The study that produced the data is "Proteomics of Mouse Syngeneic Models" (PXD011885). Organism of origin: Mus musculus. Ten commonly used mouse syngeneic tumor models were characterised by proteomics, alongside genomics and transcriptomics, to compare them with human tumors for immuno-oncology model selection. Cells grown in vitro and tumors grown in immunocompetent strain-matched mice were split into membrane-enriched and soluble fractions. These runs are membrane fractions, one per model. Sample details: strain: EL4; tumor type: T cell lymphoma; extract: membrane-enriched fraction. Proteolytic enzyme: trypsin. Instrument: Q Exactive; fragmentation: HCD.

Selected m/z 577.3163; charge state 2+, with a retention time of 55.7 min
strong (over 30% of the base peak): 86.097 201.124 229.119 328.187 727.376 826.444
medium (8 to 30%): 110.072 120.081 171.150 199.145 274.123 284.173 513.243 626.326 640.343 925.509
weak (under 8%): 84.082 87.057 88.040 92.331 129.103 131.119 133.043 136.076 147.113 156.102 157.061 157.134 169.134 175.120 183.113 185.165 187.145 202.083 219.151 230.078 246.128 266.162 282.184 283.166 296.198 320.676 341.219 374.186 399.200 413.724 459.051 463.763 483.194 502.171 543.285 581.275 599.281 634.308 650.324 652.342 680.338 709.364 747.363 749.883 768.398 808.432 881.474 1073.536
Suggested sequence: DIVVTINDHK
Conf.: high, 99%
Mass error: +3.6 ppm; Explained intensity: 74%; Neutral mass: 1152.618 Da; Stretches of unproven order: D1-I2
Peak identities:
84.082  Imm-K-NH3
86.097  Imm-L/I
87.057  Imm-N
88.040  a1
110.072  Imm-H
129.103  y1-H2O
147.113  y1
171.150  int. VV-CO
199.145  int. VV
201.124  a2
202.083  int. ND-CO
229.119  b2
230.078  int. ND
266.162  y2-H2O
284.173  y2
328.187  b3
399.200  y3
413.724  y7++
513.243  y4
626.326  y5
709.364  y6-H2O
727.376  y6
808.432  y7-H2O
826.444  y7
925.509  y8